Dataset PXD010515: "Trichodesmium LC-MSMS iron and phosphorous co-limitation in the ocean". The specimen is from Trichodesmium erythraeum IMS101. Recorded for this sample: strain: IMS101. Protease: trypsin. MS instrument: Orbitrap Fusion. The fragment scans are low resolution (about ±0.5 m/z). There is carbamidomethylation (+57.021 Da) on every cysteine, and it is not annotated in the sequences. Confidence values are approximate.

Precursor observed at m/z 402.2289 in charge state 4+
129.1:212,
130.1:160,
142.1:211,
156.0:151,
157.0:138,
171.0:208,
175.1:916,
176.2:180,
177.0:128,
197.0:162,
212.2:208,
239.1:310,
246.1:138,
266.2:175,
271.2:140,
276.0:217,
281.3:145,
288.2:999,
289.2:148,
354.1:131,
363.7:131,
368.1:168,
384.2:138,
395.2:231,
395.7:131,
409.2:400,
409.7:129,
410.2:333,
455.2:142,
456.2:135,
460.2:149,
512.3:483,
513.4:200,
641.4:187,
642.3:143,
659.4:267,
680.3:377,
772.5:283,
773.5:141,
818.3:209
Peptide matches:
* KM[+15.9949]VGFTHIFQLLR 0.90
Monoisotopic mass: 1604.8861 Da | From protein: Phycobilisome linker polypeptide (Tery_4104, Q10XB2) | Protein positions: 160-172 | Species: Trichodesmium erythraeum | Measured neutral mass: 1604.886 Da
Peaks accounted for:
129.1:212 = none,
130.1:160 = none,
142.1:211 = none,
156.0:151 = none,
157.0:138 = none,
171.0:208 = none,
175.1:916 = y1,
176.2:180 = none,
177.0:128 = none,
197.0:162 = none,
212.2:208 = none,
239.1:310 = none,
246.1:138 = none,
266.2:175 = none,
271.2:140 = y2-17,
276.0:217 = b2,
281.3:145 = none,
288.2:999 = y2,
289.2:148 = none,
354.1:131 = none,
363.7:131 = none,
368.1:168 = none,
384.2:138 = y3-17,
395.2:231 = y6^2+,
395.7:131 = none,
409.2:400 = b7^2+,
409.7:129 = none,
410.2:333 = none,
455.2:142 = none,
456.2:135 = none,
460.2:149 = none,
512.3:483 = y4-17,
513.4:200 = y4-17 13C,
641.4:187 = none,
642.3:143 = none,
659.4:267 = y5-17,
680.3:377 = b6,
772.5:283 = none,
773.5:141 = none,
818.3:209 = none